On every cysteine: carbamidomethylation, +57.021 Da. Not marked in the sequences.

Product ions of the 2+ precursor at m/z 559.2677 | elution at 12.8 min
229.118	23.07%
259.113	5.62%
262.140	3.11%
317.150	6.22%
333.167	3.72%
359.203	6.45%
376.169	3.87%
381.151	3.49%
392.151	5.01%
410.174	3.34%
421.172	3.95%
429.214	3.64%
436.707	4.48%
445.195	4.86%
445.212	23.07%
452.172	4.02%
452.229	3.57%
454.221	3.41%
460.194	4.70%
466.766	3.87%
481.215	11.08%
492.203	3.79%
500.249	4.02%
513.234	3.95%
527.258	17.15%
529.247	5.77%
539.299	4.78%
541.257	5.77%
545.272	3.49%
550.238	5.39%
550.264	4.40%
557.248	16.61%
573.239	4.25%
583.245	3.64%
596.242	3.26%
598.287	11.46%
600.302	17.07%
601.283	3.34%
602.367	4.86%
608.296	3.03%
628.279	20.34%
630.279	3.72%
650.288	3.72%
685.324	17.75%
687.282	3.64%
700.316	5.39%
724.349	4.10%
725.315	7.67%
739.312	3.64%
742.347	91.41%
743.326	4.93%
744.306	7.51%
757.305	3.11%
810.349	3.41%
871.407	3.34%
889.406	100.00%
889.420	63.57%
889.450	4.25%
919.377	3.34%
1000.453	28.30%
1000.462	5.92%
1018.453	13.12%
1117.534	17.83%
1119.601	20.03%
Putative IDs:
1. VEFGSAGHADK (almost certain, 99%)
Mods: none
Chemical formula: C48H72N14O17
Monoisotopic mass: 1116.5200 Da
Mass error: +0.8 ppm
Bond coverage: 7 of 10
Source protein: Fructose-1,6-bisphosphate aldolase (CCNA_03360, A0A0H3CBD8)
Location: 321-331
Organism: Caulobacter vibrioides
Termini: one end was not made by the enzyme
Residues the ladder does not order: G7-A9, D10-K11
Fragment ions:
742.347: y8
889.420: y9
1000.453: y10-H2O
229.118: b2
445.212: y9++
685.324: y7
527.258: y5
1018.453: y10
598.287: y6
725.315: y8-NH3
550.264: parent-H2O++
421.172: EFGS internal
630.279: b7-H2O
452.229: y4-H2O
381.151: GHAD internal
871.407: y9-H2O
262.140: y2

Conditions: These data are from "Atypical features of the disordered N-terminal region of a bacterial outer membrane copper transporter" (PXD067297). The sample was sourced from Caulobacter vibrioides NA1000. Experimental condition: strain: NA1000; medium: PYE. Enzymatic digestion was performed using trypsin. Instrument used: timsTOF Pro.